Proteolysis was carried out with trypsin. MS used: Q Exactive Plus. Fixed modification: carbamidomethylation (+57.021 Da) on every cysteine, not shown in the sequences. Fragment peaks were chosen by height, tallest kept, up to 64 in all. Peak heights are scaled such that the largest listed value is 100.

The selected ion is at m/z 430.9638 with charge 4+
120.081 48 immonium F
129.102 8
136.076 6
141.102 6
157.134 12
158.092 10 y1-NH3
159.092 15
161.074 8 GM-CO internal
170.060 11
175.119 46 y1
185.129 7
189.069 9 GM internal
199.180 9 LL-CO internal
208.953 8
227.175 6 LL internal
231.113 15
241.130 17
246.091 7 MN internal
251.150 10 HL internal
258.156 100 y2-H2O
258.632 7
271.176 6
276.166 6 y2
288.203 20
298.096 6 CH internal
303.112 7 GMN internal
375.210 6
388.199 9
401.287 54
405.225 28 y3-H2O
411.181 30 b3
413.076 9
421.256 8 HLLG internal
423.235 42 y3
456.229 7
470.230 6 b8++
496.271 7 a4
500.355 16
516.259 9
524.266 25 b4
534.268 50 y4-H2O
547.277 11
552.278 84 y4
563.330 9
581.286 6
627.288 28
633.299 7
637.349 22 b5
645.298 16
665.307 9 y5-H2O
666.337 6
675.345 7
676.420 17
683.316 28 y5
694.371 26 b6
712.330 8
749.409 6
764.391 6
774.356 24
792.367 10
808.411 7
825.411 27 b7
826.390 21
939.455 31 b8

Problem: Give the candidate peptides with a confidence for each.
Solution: LCHLLGMNVMEFTR
Conf.: 99%

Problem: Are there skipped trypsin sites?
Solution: No, none.